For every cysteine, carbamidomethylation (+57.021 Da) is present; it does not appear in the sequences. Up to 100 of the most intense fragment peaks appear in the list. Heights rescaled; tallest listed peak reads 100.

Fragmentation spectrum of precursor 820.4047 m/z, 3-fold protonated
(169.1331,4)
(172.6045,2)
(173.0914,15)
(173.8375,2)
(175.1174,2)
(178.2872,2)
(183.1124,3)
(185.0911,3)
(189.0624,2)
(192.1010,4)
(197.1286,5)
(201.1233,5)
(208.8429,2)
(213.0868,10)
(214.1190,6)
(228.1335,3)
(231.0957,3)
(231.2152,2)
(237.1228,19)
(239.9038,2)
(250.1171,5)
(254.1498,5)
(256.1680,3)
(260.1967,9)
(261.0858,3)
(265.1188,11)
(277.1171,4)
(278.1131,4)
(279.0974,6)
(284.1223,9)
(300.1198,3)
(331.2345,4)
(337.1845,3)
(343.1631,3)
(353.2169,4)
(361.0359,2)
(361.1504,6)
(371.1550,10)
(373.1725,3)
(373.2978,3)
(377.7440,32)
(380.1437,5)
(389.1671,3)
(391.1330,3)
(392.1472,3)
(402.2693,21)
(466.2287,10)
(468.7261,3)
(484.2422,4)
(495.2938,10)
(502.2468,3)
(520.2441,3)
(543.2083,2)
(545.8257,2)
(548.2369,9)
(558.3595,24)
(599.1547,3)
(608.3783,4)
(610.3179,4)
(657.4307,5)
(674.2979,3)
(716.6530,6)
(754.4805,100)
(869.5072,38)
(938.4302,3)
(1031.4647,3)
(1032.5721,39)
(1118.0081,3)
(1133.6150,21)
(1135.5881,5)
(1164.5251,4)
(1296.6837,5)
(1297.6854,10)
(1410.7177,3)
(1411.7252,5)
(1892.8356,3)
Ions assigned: y2 260.1967 | y3 331.2345 | y4 402.2693 | y6 558.3595 | y7 657.4307 | y8 754.4805 | y8++ 377.7440 | y9 869.5072 | y10 1032.5721 | y11 1133.6150 | y12 1296.6837 | y13 1410.7177 | b2 173.0914 | b4 389.1671 | b5 502.2468 | b7 674.2979 | b3-H2O 284.1223 | b4-H2O 371.1550 | b5-H2O 484.2422 | b10-H2O 1031.4647 | PV-CO internal 169.1331 | SL-H2O internal 183.1124 | DP-CO internal 185.0911 | PV internal 197.1286 | SL internal 201.1233 | DP internal 213.0868 | VN internal 214.1190 | GVA internal 228.1335 | TE internal 231.0957 | YT-CO internal 237.1228 | NY-CO internal 250.1171 | PVG internal 254.1498 | YT internal 265.1188 | FE internal 277.1171 | NY internal 278.1131 | YD internal 279.0974 | EVN internal 343.1631 | PVGV internal 353.2169 | SLGD internal 373.1725 | TYD internal 380.1437 | DFE internal 392.1472 | PVGVAA internal 495.2938 | YTYD internal 543.2083
Sequence: ATESLGDFEVNYTYDPVGVAALK (99%)
Modified residues: none; Molecular formula: C111H167N25O38; Calculated mass: 2458.1904 Da; Error: +0.8 ppm; Share of listed intensity explained: 80%; Bond coverage: 15 of 22; Source protein: Lipoxygenase domain-containing protein (TRIADDRAFT_63720, B3RR87); Order not shown by the fragments: A1-T2, E3-S4, G6-D7, F8-V10, G18-V19, L22-K23

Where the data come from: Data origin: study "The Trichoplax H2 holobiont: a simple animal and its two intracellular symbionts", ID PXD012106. This sample is of Trichoplax sp. H2 origin. The sample: material: whole animals. enzyme=trypsin. These are HCD spectra acquired on Q Exactive.